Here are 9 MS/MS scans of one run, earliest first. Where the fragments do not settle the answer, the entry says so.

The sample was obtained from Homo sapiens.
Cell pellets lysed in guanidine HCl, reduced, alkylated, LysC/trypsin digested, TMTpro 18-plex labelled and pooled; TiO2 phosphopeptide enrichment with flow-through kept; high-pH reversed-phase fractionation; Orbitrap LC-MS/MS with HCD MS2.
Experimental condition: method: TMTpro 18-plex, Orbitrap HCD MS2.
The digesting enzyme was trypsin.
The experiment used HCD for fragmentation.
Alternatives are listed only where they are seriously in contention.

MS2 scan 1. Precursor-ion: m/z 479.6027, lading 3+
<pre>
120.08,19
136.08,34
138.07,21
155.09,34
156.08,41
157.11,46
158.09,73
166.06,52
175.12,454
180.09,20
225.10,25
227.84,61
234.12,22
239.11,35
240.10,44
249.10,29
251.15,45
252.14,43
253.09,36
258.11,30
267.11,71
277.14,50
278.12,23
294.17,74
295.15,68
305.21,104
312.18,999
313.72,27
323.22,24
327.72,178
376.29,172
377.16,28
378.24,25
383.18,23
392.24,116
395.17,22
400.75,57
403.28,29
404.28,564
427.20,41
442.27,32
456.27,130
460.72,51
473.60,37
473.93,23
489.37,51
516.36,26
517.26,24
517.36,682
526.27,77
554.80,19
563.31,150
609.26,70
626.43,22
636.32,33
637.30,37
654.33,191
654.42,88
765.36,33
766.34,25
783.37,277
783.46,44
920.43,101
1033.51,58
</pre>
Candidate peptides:
1) [TMTpro]-VIHEQVN[Deamidated]HR (99%)
Bond coverage: 8 of 8 | Protein: DNA topoisomerase 2-alpha (TOP2A, P11388) | Measured neutral mass: 1435.786 Da | Order not fixed by the main ion series: none
Fragment annotation:
<pre>
120.08,19 none
136.08,34 none
138.07,21 none
155.09,34 none
156.08,41 none
157.11,46 y1-H2O
158.09,73 y1-NH3
166.06,52 none
175.12,454 y1
180.09,20 none
225.10,25 internal-N[Deamidated]H-CO
227.84,61 none
234.12,22 none
239.11,35 internal-HE-CO
240.10,44 internal-EQ-H2O
249.10,29 internal-HE-H2O
251.15,45 internal-IH
252.14,43 none
253.09,36 internal-N[Deamidated]H
258.11,30 internal-EQ
267.11,71 internal-HE
277.14,50 none
278.12,23 none
294.17,74 y2-H2O
295.15,68 y2-NH3
305.21,104 whole tag
312.18,999 y2
313.72,27 none
323.22,24 none
327.72,178 b3++
376.29,172 a1
377.16,28 internal-HEQ-H2O
378.24,25 none
383.18,23 y6-H2O++
392.24,116 b4++
395.17,22 internal-HEQ
400.75,57 none
403.28,29 none
404.28,564 b1
427.20,41 y3
442.27,32 none
456.27,130 b5++
460.72,51 y7++
473.60,37 p-H2O+++
473.93,23 p-NH3+++
489.37,51 a2
516.36,26 none
517.26,24 y8++
517.36,682 b2
526.27,77 y4
554.80,19 b7-NH3++
563.31,150 b7++
609.26,70 none
626.43,22 a3
636.32,33 none
637.30,37 y5-NH3
654.33,191 y5
654.42,88 b3
765.36,33 y6-H2O
766.34,25 y6-NH3
783.37,277 y6
783.46,44 b4
920.43,101 y7
1033.51,58 y8
</pre>

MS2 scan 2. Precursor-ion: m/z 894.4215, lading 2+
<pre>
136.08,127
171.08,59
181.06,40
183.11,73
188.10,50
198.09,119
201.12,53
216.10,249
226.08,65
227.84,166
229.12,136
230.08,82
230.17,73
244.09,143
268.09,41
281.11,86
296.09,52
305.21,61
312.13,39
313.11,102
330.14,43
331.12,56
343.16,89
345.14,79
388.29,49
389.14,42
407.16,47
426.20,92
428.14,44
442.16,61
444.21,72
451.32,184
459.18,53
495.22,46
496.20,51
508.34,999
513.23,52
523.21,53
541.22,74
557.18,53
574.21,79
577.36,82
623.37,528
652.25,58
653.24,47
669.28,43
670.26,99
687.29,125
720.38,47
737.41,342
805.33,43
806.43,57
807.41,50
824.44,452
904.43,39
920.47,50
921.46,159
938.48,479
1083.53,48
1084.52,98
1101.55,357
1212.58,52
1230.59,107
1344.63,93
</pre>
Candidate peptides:
1) LDNTNEYNSNDGK[TMTpro] (99%)
Bond coverage: 11 of 12 | Protein: LINE-1 type transposase domain-containing protein 1 (L1TD1, Q5T7N2) | Measured neutral mass: 1786.828 Da | Order not fixed by the main ion series: L1-D2
Fragment annotation:
<pre>
136.08,127 Imm-Y
171.08,59 none
181.06,40 none
183.11,73 none
188.10,50 internal-NT-CO
198.09,119 internal-NT-H2O
201.12,53 a2
216.10,249 internal-NT
226.08,65 internal-NE-H2O
227.84,166 none
229.12,136 b2
230.08,82 internal-DN
230.17,73 none
244.09,143 internal-NE
268.09,41 none
281.11,86 none
296.09,52 none
305.21,61 whole tag
312.13,39 internal-NTN-H2O
313.11,102 internal-DNT-H2O
330.14,43 internal-NTN
331.12,56 internal-DNT
343.16,89 b3
345.14,79 internal-TNE
388.29,49 none
389.14,42 internal-NEY-H2O
407.16,47 internal-NEY
426.20,92 b4-H2O
428.14,44 none
442.16,61 none
444.21,72 b4
451.32,184 y1
459.18,53 internal-NTNE
495.22,46 none
496.20,51 none
508.34,999 y2
513.23,52 none
523.21,53 none
541.22,74 b5-NH3
557.18,53 none
574.21,79 none
577.36,82 none
623.37,528 y3
652.25,58 none
653.24,47 none
669.28,43 b6-H2O
670.26,99 b6-NH3
687.29,125 b6
720.38,47 y4-NH3
737.41,342 y4
805.33,43 none
806.43,57 y5-H2O
807.41,50 y5-NH3
824.44,452 y5
904.43,39 none
920.47,50 y6-H2O
921.46,159 y6-NH3
938.48,479 y6
1083.53,48 y7-H2O
1084.52,98 y7-NH3
1101.55,357 y7
1212.58,52 y8-H2O
1230.59,107 y8
1344.63,93 y9
</pre>

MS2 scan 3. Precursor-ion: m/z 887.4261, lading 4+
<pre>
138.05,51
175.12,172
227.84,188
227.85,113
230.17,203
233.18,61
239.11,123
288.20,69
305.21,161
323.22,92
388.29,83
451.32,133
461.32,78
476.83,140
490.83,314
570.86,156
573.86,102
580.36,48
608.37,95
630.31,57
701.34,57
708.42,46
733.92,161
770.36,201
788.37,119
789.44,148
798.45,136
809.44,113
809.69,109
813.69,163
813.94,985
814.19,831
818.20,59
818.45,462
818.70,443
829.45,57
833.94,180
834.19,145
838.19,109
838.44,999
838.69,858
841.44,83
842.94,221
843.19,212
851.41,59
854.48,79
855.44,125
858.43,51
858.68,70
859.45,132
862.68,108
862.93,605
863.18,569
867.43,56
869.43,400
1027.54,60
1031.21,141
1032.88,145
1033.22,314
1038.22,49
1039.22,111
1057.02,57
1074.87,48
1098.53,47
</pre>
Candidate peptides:
1) [TMTpro]-RSK[TMTpro]PS[Phospho]S[Phospho]S[Phospho]EEDEGPGDK[TMTpro]QEK[TMTpro] (90%)
Bond coverage: 8 of 18 | Protein: DNA repair protein complementing XP-C cells (XPC, Q01831) | Measured neutral mass: 3545.675 Da | Order not fixed by the main ion series: S2-K3, P4-D10, G12-D15
Fragment annotation:
<pre>
138.05,51 none
175.12,172 none
227.84,188 none
227.85,113 none
230.17,203 none
233.18,61 none
239.11,123 none
288.20,69 none
305.21,161 whole tag
323.22,92 none
388.29,83 none
451.32,133 y1
461.32,78 b1
476.83,140 none
490.83,314 b3++
570.86,156 y4++
573.86,102 b5-H3PO4++
580.36,48 y2
608.37,95 none
630.31,57 none
701.34,57 none
708.42,46 y3
733.92,161 y8++
770.36,201 none
788.37,119 none
789.44,148 y9-H2O++
798.45,136 y9++
809.44,113 none
809.69,109 none
813.69,163 none
813.94,985 none
814.19,831 none
818.20,59 none
818.45,462 none
818.70,443 none
829.45,57 none
833.94,180 none
834.19,145 none
838.19,109 none
838.44,999 none
838.69,858 none
841.44,83 none
842.94,221 none
843.19,212 none
851.41,59 none
854.48,79 none
855.44,125 none
858.43,51 none
858.68,70 none
859.45,132 none
862.68,108 none
862.93,605 p-H3PO4++++
863.18,569 p-H3PO4++++ M+1
867.43,56 none
869.43,400 none
1027.54,60 none
1031.21,141 none
1032.88,145 none
1033.22,314 none
1038.22,49 none
1039.22,111 none
1057.02,57 none
1074.87,48 none
1098.53,47 none
</pre>

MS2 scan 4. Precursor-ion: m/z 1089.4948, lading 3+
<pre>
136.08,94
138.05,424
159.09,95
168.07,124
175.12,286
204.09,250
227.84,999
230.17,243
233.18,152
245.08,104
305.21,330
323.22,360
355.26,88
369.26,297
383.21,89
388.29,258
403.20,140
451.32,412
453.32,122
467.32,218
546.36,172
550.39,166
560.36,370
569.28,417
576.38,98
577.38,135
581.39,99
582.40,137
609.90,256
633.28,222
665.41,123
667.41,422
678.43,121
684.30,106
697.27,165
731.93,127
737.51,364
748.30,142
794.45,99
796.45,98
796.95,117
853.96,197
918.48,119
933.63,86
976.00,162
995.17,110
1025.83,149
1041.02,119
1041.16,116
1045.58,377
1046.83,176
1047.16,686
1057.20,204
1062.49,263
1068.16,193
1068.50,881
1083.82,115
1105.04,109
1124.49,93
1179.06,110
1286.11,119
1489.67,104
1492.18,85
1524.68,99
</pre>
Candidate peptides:
1) [TMTpro]-K[TMTpro]PVWVDEEDEDEEM[Oxidation]VDMM[Dioxidation]NNR (50%)
2) [TMTpro]-K[TMTpro]PVWVDEEDEDEEM[Oxidation]VDM[Dioxidation]MNNR (35%)
Localization is not certain.
Protein: U3 small nucleolar RNA-associated protein 18 homolog (UTP18, Q9Y5J1) | Measured neutral mass: 3265.463 Da
Fragment annotation, assuming the first:
<pre>
136.08,94 none
138.05,424 none
159.09,95 Imm-W
168.07,124 none
175.12,286 y1
204.09,250 none
227.84,999 none
230.17,243 none
233.18,152 none
245.08,104 none
305.21,330 whole tag
323.22,360 none
355.26,88 none
369.26,297 b1++
383.21,89 internal-PVW
388.29,258 none
403.20,140 y3
451.32,412 none
453.32,122 none
467.32,218 b3++
546.36,172 none
550.39,166 none
560.36,370 b4++
569.28,417 none
576.38,98 none
577.38,135 none
581.39,99 none
582.40,137 none
609.90,256 b5++
633.28,222 none
665.41,123 none
667.41,422 b6++
678.43,121 none
684.30,106 none
697.27,165 y5
731.93,127 b7++
737.51,364 b1
748.30,142 none
794.45,99 none
796.45,98 b8++
796.95,117 b8++ M+1
853.96,197 b9++
918.48,119 b10++
933.63,86 b3
976.00,162 b11++
995.17,110 none
1025.83,149 none
1041.02,119 none
1041.16,116 none
1045.58,377 none
1046.83,176 none
1047.16,686 none
1057.20,204 none
1062.49,263 none
1068.16,193 p-CH4SO+++
1068.50,881 none
1083.82,115 p-NH3+++
1105.04,109 b13++
1124.49,93 none
1179.06,110 none
1286.11,119 none
1489.67,104 b19++
1492.18,85 none
1524.68,99 none
</pre>

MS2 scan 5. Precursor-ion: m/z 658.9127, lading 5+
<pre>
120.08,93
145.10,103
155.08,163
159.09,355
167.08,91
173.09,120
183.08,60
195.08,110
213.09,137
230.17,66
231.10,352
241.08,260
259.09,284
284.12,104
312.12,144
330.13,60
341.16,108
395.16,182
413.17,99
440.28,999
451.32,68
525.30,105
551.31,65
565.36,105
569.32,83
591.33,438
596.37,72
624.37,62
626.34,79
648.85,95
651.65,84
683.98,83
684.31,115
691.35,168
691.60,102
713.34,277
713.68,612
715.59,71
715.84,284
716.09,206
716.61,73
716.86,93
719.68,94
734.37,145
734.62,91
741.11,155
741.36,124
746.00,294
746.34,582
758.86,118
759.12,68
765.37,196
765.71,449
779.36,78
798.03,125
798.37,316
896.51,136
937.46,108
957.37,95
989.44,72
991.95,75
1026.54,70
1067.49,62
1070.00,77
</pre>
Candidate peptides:
1) [TMTpro]-EEAT[Phospho]YGVWAERDSDDERPSFGGK[TMTpro] selected as M+1 (50%)
2) [TMTpro]-EEATY[Phospho]GVWAERDSDDERPSFGGK[TMTpro] selected as M+1 (30%)
Localization is not certain.
Measured neutral mass: 3289.527 Da (M+1 peak)
Fragment annotation, assuming the first:
<pre>
120.08,93 Imm-F
145.10,103 none
155.08,163 none
159.09,355 Imm-W
167.08,91 none
173.09,120 none
183.08,60 none
195.08,110 none
213.09,137 none
230.17,66 none
231.10,352 none
241.08,260 none
259.09,284 none
284.12,104 none
312.12,144 none
330.13,60 none
341.16,108 none
395.16,182 none
413.17,99 none
440.28,999 none
451.32,68 y1
525.30,105 none
551.31,65 none
565.36,105 y3
569.32,83 none
591.33,438 y8++
596.37,72 none
624.37,62 none
626.34,79 none
648.85,95 y9++
651.65,84 none
683.98,83 none
684.31,115 none
691.35,168 none
691.60,102 none
713.34,277 none
713.68,612 none
715.59,71 none
715.84,284 none
716.09,206 none
716.61,73 none
716.86,93 none
719.68,94 none
734.37,145 none
734.62,91 none
741.11,155 none
741.36,124 y11-NH3++
746.00,294 none
746.34,582 none
758.86,118 none
759.12,68 none
765.37,196 none
765.71,449 none
779.36,78 none
798.03,125 none
798.37,316 none
896.51,136 y6
937.46,108 b6-H3PO4
957.37,95 none
989.44,72 none
991.95,75 none
1026.54,70 none
1067.49,62 none
1070.00,77 y16-NH3++
</pre>

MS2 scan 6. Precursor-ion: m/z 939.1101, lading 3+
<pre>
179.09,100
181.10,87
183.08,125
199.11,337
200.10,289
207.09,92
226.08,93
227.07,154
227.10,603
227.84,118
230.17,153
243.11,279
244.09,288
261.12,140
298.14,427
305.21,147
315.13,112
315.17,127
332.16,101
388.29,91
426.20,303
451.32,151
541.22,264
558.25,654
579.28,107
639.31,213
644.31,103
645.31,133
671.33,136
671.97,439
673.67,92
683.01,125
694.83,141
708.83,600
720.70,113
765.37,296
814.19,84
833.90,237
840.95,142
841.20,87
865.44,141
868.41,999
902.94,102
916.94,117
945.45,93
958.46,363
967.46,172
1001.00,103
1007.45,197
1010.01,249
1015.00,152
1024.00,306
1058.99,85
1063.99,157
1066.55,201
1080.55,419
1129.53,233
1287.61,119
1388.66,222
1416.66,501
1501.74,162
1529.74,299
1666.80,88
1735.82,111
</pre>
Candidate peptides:
1) [TMTpro]-YFREEEEEIHS[Phospho]PTLLPEAQN (99%)
Bond coverage: 8 of 19 | Protein: Protein lin-28 homolog A (LIN28A, Q9H9Z2) | Measured neutral mass: 2814.308 Da | Order not fixed by the main ion series: Y1-E7, S11-L14, P16-E17, Q19-N20
Fragment annotation:
<pre>
179.09,100 none
181.10,87 internal-PT-H2O
183.08,125 none
199.11,337 internal-PT
200.10,289 internal-AQ
207.09,92 none
226.08,93 none
227.07,154 none
227.10,603 internal-PE
227.84,118 none
230.17,153 none
243.11,279 y2-H2O
244.09,288 y2-NH3
261.12,140 y2
298.14,427 internal-PEA
305.21,147 whole tag
315.13,112 y3-NH3
315.17,127 none
332.16,101 y3
388.29,91 none
426.20,303 internal-PEAQ
451.32,151 none
541.22,264 y5-NH3
558.25,654 y5
579.28,107 none
639.31,213 none
644.31,103 b7++
645.31,133 none
671.33,136 y6
671.97,439 none
673.67,92 none
683.01,125 none
694.83,141 none
708.83,600 b8++
720.70,113 none
765.37,296 b9++
814.19,84 none
833.90,237 b10++
840.95,142 none
841.20,87 none
865.44,141 none
868.41,999 b11-H3PO4++
902.94,102 none
916.94,117 b12-H3PO4++
945.45,93 none
958.46,363 none
967.46,172 b13-H3PO4++
1001.00,103 none
1007.45,197 b13-H2O++
1010.01,249 none
1015.00,152 none
1024.00,306 b14-H3PO4++
1058.99,85 none
1063.99,157 b14-H2O++
1066.55,201 none
1080.55,419 b15-H3PO4++
1129.53,233 b15++
1287.61,119 b7
1388.66,222 a8
1416.66,501 b8
1501.74,162 a9
1529.74,299 b9
1666.80,88 b10
1735.82,111 b11-H3PO4
</pre>

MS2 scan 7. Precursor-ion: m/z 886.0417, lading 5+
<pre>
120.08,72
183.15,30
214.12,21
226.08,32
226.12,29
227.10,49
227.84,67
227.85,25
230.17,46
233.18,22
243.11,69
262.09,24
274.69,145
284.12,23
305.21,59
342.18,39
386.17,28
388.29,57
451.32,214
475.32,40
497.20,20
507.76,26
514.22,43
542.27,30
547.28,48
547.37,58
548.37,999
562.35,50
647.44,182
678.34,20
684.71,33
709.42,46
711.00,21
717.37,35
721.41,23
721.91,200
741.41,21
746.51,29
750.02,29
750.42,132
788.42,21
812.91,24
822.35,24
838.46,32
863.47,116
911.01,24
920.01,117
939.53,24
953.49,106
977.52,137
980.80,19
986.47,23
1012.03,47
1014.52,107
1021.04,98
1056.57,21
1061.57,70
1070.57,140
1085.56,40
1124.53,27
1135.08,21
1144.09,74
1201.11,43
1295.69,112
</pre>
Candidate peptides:
1) [TMTpro]-GLSFEN[Deamidated]GK[TMTpro]GPELDSVM[Oxidation]NS[Phospho]ENDELNGVNQVVPK[TMTpro] (90%)
Bond coverage: 18 of 31 | Protein: Histone-lysine N-methyltransferase, H3 lysine-36 specific (NSD1, Q96L73) | Measured neutral mass: 4425.172 Da | Order not fixed by the main ion series: G1-L2, G7-K8, P10-E11, S18-Q28
Fragment annotation:
<pre>
120.08,72 Imm-F
183.15,30 none
214.12,21 internal-VN
226.08,32 none
226.12,29 none
227.10,49 internal-PE
227.84,67 none
227.85,25 none
230.17,46 none
233.18,22 none
243.11,69 internal-NQ
262.09,24 internal-M[Oxidation]N
274.69,145 y2++
284.12,23 internal-GPE
305.21,59 whole tag
342.18,39 internal-VNQ
386.17,28 none
388.29,57 none
451.32,214 y1
475.32,40 b2
497.20,20 none
507.76,26 none
514.22,43 none
542.27,30 none
547.28,48 none
547.37,58 none
548.37,999 y2
562.35,50 b3
647.44,182 y3
678.34,20 none
684.71,33 none
709.42,46 b4
711.00,21 none
717.37,35 none
721.41,23 none
721.91,200 b8++
741.41,21 b9-H2O++
746.51,29 y4
750.02,29 none
750.42,132 b9++
788.42,21 none
812.91,24 none
822.35,24 none
838.46,32 b5
863.47,116 b11++
911.01,24 b12-H2O++
920.01,117 b12++
939.53,24 none
953.49,106 b6
977.52,137 b13++
980.80,19 none
986.47,23 none
1012.03,47 b14-H2O++
1014.52,107 none
1021.04,98 b14++
1056.57,21 none
1061.57,70 b15-H2O++
1070.57,140 b15++
1085.56,40 none
1124.53,27 none
1135.08,21 b16-H2O++
1144.09,74 b16++
1201.11,43 b17++
1295.69,112 none
</pre>

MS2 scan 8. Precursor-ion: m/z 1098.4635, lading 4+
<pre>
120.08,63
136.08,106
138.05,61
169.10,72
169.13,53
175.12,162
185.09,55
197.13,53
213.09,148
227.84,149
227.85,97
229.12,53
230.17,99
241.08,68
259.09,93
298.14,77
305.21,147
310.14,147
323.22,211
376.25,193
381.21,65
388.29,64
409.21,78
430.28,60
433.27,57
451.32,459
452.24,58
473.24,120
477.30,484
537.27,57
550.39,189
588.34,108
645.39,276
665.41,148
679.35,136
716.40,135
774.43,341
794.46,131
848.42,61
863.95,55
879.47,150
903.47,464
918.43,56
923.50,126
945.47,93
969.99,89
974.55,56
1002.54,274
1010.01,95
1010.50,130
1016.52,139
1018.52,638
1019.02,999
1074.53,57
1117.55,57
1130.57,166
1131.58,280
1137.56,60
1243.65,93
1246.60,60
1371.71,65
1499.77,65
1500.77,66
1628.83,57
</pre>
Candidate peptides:
1) [TMTpro]-ATPAEEVEDSNDS[Phospho]S[Phospho]YS[Phospho]EPPDVQQQLNHYQSAALAR (25%)
2) [TMTpro]-ATPAEEVEDS[Phospho]NDS[Phospho]SYS[Phospho]EPPDVQQQLNHYQSAALAR (25%)
3) [TMTpro]-ATPAEEVEDS[Phospho]NDSS[Phospho]YS[Phospho]EPPDVQQQLNHYQSAALAR (20%)
4) [TMTpro]-ATPAEEVEDSNDS[Phospho]SY[Phospho]S[Phospho]EPPDVQQQLNHYQSAALAR (5%)
Localization is not certain.
Measured neutral mass: 4389.825 Da
Fragment annotation, assuming the first:
<pre>
120.08,63 none
136.08,106 Imm-Y
138.05,61 none
169.10,72 internal-PA
169.13,53 none
175.12,162 y1
185.09,55 internal-PD-CO
197.13,53 none
213.09,148 internal-PD
227.84,149 none
227.85,97 none
229.12,53 internal-EV
230.17,99 none
241.08,68 internal-EE-H2O
259.09,93 internal-EE
298.14,77 internal-PAE
305.21,147 whole tag
310.14,147 internal-PPD
323.22,211 none
376.25,193 b1
381.21,65 none
388.29,64 none
409.21,78 internal-PPDV
430.28,60 y4
433.27,57 none
451.32,459 none
452.24,58 none
473.24,120 none
477.30,484 b2
537.27,57 internal-PPDVQ
550.39,189 none
588.34,108 y6
645.39,276 b4
665.41,148 none
679.35,136 y18+++
716.40,135 y7
774.43,341 b5
794.46,131 none
848.42,61 none
863.95,55 y15++
879.47,150 y8
903.47,464 b6
918.43,56 none
923.50,126 none
945.47,93 none
969.99,89 y17++
974.55,56 a7
1002.54,274 b7
1010.01,95 y18-NH3++
1010.50,130 y18-NH3++ M+1
1016.52,139 y9
1018.52,638 y18++
1019.02,999 y18++ M+1
1074.53,57 y19-NH3++
1117.55,57 y20-H3PO4++
1130.57,166 y10
1131.58,280 b8
1137.56,60 none
1243.65,93 y11
1246.60,60 none
1371.71,65 y12
1499.77,65 y13
1500.77,66 y13 M+1
1628.83,57 none
</pre>

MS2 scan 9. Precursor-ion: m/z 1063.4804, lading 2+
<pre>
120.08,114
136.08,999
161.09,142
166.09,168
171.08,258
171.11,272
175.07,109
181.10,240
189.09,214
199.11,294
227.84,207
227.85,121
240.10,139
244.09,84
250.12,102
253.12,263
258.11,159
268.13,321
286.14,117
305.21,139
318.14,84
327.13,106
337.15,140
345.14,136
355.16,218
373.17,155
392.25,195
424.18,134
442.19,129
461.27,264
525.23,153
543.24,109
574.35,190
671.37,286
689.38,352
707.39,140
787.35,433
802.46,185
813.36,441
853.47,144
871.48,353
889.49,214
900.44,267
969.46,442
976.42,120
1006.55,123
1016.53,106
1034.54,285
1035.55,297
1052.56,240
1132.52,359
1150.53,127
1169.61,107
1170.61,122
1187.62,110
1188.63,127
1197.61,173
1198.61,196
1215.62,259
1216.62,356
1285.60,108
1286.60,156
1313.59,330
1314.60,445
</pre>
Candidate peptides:
1) [TMTpro]-SS[Phospho]LDLSYYPTSSSTSF (90%)
Bond coverage: 7 of 15 | Protein: Emerin (EMD, P50402) | Measured neutral mass: 2124.946 Da | Order not fixed by the main ion series: S2-D4, S6-Y7, P9-T14
Fragment annotation:
<pre>
120.08,114 Imm-F
136.08,999 Imm-Y
161.09,142 internal-TS-CO
166.09,168 y1
171.08,258 internal-TS-H2O
171.11,272 internal-PT-CO
175.07,109 internal-SS
181.10,240 internal-PT-H2O
189.09,214 internal-TS
199.11,294 internal-PT
227.84,207 none
227.85,121 none
240.10,139 none
244.09,84 none
250.12,102 none
253.12,263 y2
258.11,159 none
268.13,321 internal-PTS-H2O
286.14,117 internal-PTS
305.21,139 whole tag
318.14,84 none
327.13,106 none
337.15,140 none
345.14,136 none
355.16,218 none
373.17,155 internal-PTSS
392.25,195 b1
424.18,134 none
442.19,129 none
461.27,264 b2-H3PO4
525.23,153 none
543.24,109 none
574.35,190 b3-H3PO4
671.37,286 none
689.38,352 b4-H3PO4
707.39,140 none
787.35,433 b4
802.46,185 b5-H3PO4
813.36,441 y8
853.47,144 none
871.48,353 none
889.49,214 b6-H3PO4
900.44,267 b5
969.46,442 b6-H2O
976.42,120 y9
1006.55,123 none
1016.53,106 none
1034.54,285 none
1035.55,297 none
1052.56,240 b7-H3PO4
1132.52,359 b7-H2O
1150.53,127 b7
1169.61,107 none
1170.61,122 none
1187.62,110 none
1188.63,127 none
1197.61,173 none
1198.61,196 none
1215.62,259 b8-H3PO4
1216.62,356 b8-H3PO4 M+1
1285.60,108 a8
1286.60,156 a8 M+1
1313.59,330 b8
1314.60,445 b8 M+1
</pre>